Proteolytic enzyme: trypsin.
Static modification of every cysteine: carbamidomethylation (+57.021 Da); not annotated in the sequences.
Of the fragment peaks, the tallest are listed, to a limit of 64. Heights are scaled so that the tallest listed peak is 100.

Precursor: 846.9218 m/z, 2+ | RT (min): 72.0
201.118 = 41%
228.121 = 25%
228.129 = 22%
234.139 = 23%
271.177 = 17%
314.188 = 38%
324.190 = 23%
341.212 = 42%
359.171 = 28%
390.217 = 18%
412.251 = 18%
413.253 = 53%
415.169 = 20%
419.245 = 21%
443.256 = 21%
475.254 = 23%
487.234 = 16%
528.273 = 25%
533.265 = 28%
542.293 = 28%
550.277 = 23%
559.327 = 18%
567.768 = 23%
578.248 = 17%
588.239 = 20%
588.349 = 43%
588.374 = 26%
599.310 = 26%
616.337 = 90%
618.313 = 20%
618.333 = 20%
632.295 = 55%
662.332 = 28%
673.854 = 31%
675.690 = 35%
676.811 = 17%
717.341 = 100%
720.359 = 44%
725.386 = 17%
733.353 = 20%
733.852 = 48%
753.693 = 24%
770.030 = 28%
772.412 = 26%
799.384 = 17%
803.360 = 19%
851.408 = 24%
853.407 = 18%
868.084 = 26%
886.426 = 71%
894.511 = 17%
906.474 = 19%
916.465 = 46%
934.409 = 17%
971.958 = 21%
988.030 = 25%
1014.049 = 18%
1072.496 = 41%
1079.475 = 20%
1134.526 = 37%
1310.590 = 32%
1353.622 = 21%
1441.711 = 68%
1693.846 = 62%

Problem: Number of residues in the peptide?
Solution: 15 amino acid residues.

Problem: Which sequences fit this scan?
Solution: NIIAFGPEMPGIDYR - almost certain, 99%

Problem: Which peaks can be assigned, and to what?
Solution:
720.359	y6
851.408	y7
1134.526	y10
567.768	y10++
676.811	y12++
733.353	y13++
228.129	b2
341.212	b3
412.251	b4
559.327	b5
616.337	b6
632.295	y11-H2O++
324.190	b3-NH3
542.293	b5-NH3
599.310	b6-NH3

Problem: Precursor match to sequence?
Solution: Theory gives m/z 846.9243; the error is then -3.0 ppm.

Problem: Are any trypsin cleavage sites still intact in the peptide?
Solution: Zero missed sites.

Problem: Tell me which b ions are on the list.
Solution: b2, b3, b4, b5 and b6.